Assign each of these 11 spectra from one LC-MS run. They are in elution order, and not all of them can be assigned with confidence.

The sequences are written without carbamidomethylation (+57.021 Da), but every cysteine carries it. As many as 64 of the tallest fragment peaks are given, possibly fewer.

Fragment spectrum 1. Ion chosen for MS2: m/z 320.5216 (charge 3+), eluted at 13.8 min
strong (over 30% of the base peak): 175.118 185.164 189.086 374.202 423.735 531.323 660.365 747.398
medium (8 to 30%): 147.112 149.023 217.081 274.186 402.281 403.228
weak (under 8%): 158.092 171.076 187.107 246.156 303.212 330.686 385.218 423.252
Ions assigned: y1-NH3+ at 158.092; y1+ at 175.118; a2+ at 185.164; internal-VS at 187.107; internal-SE-CO at 189.086; internal-SE at 217.081; y2+ at 274.186; y6++ at 330.686; y7++ at 374.202; y8++ at 423.735; y5+ at 531.323; y6+ at 660.365; y7+ at 747.398
Peptide candidates:
  IVSEGLSVR (95%)

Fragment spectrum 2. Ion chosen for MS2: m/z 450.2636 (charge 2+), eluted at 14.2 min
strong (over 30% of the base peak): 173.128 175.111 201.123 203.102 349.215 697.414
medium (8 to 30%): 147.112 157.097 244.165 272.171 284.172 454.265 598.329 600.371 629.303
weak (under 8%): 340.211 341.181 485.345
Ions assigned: y1+ at 147.112; b2+ at 203.102; y2+ at 244.165; y6-H2O++ at 340.211; internal-PDK at 341.181; y6++ at 349.215; internal-PDKL at 454.265; y4+ at 485.345; y5+ at 600.371
Peptide candidates:
  TTPDKLPK (95%)

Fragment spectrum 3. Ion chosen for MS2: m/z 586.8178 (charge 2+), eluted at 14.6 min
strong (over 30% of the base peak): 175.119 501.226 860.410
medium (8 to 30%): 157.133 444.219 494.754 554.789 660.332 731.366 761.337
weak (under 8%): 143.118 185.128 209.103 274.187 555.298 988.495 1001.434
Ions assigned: a2+ at 157.133; y1+ at 175.119; b2+ at 185.128; y2+ at 274.187; y9++ at 494.754; y6+ at 660.332; y7+ at 731.366; y8+ at 860.410; y9+ at 988.495
Peptide candidates:
  ALKEAGAEEVR (99%)

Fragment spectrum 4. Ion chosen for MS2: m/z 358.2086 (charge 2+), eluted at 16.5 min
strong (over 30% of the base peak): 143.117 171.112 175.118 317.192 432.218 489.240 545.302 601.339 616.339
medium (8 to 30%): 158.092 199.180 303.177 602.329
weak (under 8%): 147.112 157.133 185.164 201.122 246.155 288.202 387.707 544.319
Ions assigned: no assignments
Peptide candidates: unassigned

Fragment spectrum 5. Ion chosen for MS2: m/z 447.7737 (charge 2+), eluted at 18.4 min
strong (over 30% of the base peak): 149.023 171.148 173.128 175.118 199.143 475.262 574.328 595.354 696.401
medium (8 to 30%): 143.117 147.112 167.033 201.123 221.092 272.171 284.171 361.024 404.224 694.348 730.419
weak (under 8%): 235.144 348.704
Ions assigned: y1+ at 147.112; a2+ at 171.148; internal-VT-CO at 173.128; b2+ at 199.143; internal-VT at 201.123; y2+ at 284.171; y6++ at 348.704; y5+ at 595.354; y6+ at 696.401; b7-H2O+ at 730.419
Peptide candidates:
  VVTPTLHK (75%)
  none of these (25%)

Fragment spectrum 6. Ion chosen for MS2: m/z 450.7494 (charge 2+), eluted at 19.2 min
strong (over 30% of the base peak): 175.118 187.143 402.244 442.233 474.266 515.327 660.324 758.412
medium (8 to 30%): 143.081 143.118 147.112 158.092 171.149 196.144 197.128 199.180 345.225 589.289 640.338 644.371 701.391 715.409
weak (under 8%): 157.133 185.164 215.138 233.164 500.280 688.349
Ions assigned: b2+ at 143.081; y1-NH3+ at 158.092; y1+ at 175.118; y3+ at 345.225; y4+ at 402.244; precursor-NH3++ at 442.233; y5+ at 515.327; y6+ at 644.371; y7+ at 701.391; y8+ at 758.412
Peptide candidates:
  AAGGELGAVR (99%)

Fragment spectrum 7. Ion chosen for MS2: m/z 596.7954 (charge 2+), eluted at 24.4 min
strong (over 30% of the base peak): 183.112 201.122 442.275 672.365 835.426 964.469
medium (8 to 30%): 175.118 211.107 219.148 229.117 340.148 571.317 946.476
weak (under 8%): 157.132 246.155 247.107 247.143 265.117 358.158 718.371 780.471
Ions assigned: y1+ at 175.118; a2+ at 201.122; b2-H2O+ at 211.107; b2+ at 229.117; internal-YT-H2O at 247.107; internal-YT at 265.117; b3-H2O+ at 340.148; b3+ at 358.158; y4+ at 442.275; y5+ at 571.317; y6+ at 672.365; y7+ at 835.426; y8+ at 964.469
Peptide candidates:
  EVEYTEPAVR (99%)

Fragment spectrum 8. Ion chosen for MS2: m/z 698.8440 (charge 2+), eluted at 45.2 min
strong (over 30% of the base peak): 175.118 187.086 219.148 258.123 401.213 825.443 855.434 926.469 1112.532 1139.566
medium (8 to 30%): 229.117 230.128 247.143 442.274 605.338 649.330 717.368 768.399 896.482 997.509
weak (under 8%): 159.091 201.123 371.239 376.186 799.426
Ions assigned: Imm-W at 159.091; y1+ at 175.118; a2+ at 230.128; b2+ at 258.123; y3+ at 401.213; y7+ at 825.443; y8+ at 896.482; y11+ at 1139.566
Peptide candidates:
  AWDGAAPLVDPER (85%)
  none of these (15%)

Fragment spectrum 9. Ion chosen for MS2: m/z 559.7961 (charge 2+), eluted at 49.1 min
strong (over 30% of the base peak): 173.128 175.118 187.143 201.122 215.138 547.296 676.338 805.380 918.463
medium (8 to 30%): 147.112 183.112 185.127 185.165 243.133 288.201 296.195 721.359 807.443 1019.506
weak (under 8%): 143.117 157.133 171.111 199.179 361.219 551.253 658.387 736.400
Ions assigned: a2+ at 173.128; y1+ at 175.118; b2-H2O+ at 183.112; internal-TL-CO at 187.143; b2+ at 201.122; internal-TL at 215.138; internal-LE at 243.133; b3-H2O+ at 296.195; y3+ at 361.219; y4+ at 547.296; y5+ at 676.338; y6+ at 805.380; y7+ at 918.463; y8+ at 1019.506
Peptide candidates:
  VTLEEWVSR (99%)

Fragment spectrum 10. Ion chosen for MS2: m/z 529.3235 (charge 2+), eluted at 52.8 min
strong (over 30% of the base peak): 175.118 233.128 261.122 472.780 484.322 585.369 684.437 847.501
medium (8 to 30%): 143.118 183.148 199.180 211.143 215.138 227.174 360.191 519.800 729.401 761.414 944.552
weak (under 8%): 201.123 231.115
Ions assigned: y1+ at 175.118; a2+ at 183.148; internal-VT at 201.123; b2+ at 211.143; internal-PY-CO at 233.128; internal-PY at 261.122; internal-PYV at 360.191; y8++ at 472.780; y4+ at 484.322; y5+ at 585.369; y6+ at 684.437; y7+ at 847.501; y8+ at 944.552
Peptide candidates:
  LPYVTPLVR (98%)

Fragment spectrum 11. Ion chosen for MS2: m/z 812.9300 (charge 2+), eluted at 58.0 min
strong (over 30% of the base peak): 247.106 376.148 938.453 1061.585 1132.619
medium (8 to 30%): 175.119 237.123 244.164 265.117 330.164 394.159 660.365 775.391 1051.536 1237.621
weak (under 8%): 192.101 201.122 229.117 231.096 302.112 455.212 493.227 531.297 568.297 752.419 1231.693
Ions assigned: internal-EV-CO at 201.122; internal-EV at 229.117; internal-TE at 231.096; a2+ at 237.123; b2-H2O+ at 247.106; b2+ at 265.117; internal-TEV at 330.164; b3-H2O+ at 376.148; b3+ at 394.159; internal-PEVE at 455.212; b4+ at 493.227; y9++ at 531.297; internal-PEVEI at 568.297; y9+ at 1061.585; y10+ at 1132.619; y11+ at 1231.693
Peptide candidates:
  YTEVAPEVEIIAYK (90%)

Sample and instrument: Ancient dental calculus from individuals of the western Eurasian steppe, from the Eneolithic to the Late Bronze Age, was analysed by shotgun palaeoproteomics. The aim was to detect dietary milk proteins and their animal source, and to test whether dairying began at the start of the Early Bronze Age. Each run is one individual's calculus extract. Sample details: organism: Homo sapiens; material: dental calculus (ancient). Proteolysis was carried out with trypsin. Instrument = Q Exactive HF.